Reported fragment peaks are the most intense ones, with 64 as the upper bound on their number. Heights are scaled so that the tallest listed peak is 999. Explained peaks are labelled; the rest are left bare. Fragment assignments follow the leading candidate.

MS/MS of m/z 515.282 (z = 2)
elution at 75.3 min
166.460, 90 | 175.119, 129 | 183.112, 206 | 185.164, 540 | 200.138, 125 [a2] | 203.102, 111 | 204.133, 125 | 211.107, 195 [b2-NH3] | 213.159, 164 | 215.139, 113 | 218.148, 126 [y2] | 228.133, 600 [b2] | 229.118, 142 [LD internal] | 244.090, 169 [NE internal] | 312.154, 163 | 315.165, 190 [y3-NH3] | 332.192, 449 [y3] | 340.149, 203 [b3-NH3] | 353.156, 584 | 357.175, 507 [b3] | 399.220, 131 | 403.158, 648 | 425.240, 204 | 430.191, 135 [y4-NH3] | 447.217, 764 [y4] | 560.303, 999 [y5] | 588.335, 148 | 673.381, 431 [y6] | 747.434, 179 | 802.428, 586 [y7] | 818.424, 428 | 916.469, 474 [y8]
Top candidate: INELLDNAK
How sure: secure
Alternative assignments: none close
Modified residues: none
Calculated monoisotopic mass: 1028.5502 Da
Explained intensity: 61%
Bond coverage: 7 of 8
Precursor neutral mass: 1028.549 Da
Stretches of unproven order: A8-K9

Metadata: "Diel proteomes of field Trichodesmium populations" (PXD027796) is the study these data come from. Recorded for this sample: organism: Trichodesmium; material: colonies of mixed morphology; setting: open ocean surface, subtropical Atlantic; extract: SDS protein extract, tryptic digest. The digest was prepared with trypsin. Instrument for these spectra: Q Exactive HF.